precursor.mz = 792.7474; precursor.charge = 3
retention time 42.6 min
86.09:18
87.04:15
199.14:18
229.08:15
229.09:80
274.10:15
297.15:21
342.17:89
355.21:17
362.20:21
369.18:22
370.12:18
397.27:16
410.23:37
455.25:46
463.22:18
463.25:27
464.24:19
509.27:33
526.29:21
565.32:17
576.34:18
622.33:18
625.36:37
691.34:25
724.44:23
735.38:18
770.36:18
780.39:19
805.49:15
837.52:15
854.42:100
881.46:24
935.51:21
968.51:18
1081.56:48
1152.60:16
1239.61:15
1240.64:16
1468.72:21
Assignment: (+57.02)-GNLLAVVLADNSANLYDITSQK, probability 70%
Identified fragments:
86.09:18 "unknown"
87.04:15 "unknown"
199.14:18 "unknown"
229.08:15 "unknown"
229.09:80 "unknown"
274.10:15 "unknown"
297.15:21 "unknown"
342.17:89 "b3"
355.21:17 "unknown"
362.20:21 "y3"
369.18:22 "unknown"
370.12:18 "unknown"
397.27:16 "unknown"
410.23:37 "unknown"
455.25:46 "b4"
463.22:18 "unknown"
463.25:27 "y4"
464.24:19 "unknown"
509.27:33 "b5-17"
526.29:21 "b5"
565.32:17 "unknown"
576.34:18 "y5"
622.33:18 "unknown"
625.36:37 "b6"
691.34:25 "unknown"
724.44:23 "b7"
735.38:18 "unknown"
770.36:18 "y14(2+)"
780.39:19 "unknown"
805.49:15 "unknown"
837.52:15 "b8"
854.42:100 "y7"
881.46:24 "unknown"
935.51:21 "unknown"
968.51:18 "unknown"
1081.56:48 "y9"
1152.60:16 "y10"
1239.61:15 "y11"
1240.64:16 "unknown"
1468.72:21 "unknown"

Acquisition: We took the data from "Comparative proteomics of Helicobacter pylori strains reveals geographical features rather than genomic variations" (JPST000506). Recorded for this sample: organism: Helicobacter pylori. The peptides result from digestion with trypsin.